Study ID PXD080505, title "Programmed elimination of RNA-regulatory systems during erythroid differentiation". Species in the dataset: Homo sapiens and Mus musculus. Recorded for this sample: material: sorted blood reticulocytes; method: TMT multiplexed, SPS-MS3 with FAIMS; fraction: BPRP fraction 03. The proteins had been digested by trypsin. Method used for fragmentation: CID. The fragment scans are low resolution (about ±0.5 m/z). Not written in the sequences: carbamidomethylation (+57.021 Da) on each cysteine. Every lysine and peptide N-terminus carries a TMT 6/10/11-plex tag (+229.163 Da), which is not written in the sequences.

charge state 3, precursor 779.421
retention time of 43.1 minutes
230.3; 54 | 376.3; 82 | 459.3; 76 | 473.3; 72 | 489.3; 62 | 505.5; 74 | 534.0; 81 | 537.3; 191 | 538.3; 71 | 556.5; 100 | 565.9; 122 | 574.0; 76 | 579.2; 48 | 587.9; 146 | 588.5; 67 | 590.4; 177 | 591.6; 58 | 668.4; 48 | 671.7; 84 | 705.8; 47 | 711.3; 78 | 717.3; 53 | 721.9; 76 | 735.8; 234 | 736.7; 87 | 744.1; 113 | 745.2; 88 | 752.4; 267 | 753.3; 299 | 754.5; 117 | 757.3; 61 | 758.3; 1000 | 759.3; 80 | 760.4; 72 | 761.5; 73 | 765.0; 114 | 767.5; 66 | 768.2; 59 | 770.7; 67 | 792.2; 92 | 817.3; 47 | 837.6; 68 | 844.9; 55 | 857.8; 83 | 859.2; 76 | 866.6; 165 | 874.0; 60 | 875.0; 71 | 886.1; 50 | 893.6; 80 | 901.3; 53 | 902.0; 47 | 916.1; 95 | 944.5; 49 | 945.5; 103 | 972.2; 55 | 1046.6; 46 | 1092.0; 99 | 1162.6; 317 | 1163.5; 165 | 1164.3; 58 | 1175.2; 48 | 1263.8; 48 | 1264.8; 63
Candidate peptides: {"YGM[Oxidation]NPHQTPAQLYTLK": 0.99}
Molecular formula: C100[13C]8H168N24[15N]2O29S; Theoretical neutral mass: 2335.2400 Da; Backbone bonds with an ion: 11 of 15; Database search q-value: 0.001; Source protein: Bifunctional purine biosynthesis protein ATIC (Atic, Q9CWJ9); Position in protein: 208-223; Organism: Mus musculus; Order taken from the database: Y1-N4, P9-A10
Identified fragments:
376.3 y1
473.3 b6++
489.3 y2
537.3 b7++
587.9 b8++
590.4 y3
591.6 y3 iso1
671.7 b10++
711.3 b4
735.8 b11++
753.3 y4
754.5 y4 iso1
765.0 y11++
792.2 b12++
866.6 y5
874.0 b13++
945.5 b6
1162.6 y8
1163.5 y8 iso1
1263.8 y9